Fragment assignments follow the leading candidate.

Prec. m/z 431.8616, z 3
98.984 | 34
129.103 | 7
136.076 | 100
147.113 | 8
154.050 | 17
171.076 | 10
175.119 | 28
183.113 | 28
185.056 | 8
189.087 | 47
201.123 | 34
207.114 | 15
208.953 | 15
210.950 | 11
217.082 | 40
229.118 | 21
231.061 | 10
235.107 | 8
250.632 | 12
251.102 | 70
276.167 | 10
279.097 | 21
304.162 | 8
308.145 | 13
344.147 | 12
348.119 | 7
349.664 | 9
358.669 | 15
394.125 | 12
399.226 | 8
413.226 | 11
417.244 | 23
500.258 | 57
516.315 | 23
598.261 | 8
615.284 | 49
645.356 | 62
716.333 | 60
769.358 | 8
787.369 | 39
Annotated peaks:
* 136.076 = Y immonium
* 251.102 = DY-CO internal
* 716.333 = y6
* 500.258 = y4
* 615.284 = y5
* 189.087 = TN(+0.98)-CO internal
* 217.082 = TN(+0.98) internal
* 787.369 = y7
* 201.123 = a2
* 175.119 = y1
* 279.097 = DY internal
* 229.118 = b2
* 207.114 = y3(2+)
* 358.669 = y6(2+)
* 308.145 = y5(2+)
* 394.125 = DDY internal
* 344.147 = b3
* 250.632 = y4(2+)
* 413.226 = y3
* 231.061 = DD internal
* 276.167 = y2
* 349.664 = y6-H2O(2+)
* 235.107 = YA internal
* 598.261 = y5-NH3
* 769.358 = y7-H2O
Candidate peptides:
* LDDYATN(+0.98)SHTR: 0.99
Modifications: deamidation on N7
Calculated monoisotopic mass: 1292.5633 Da
Explained intensity: 72%
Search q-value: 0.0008
From protein: Cytotoxin associated protein A (cagA, Q14U69)
Location: 1124-1134
Organism: Helicobacter pylori
Order not fixed by the main ion series: L1-D2

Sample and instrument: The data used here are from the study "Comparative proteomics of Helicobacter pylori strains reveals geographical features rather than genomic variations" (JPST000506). Recorded for this sample: organism: Helicobacter pylori. The peptides come from proteins digested with trypsin.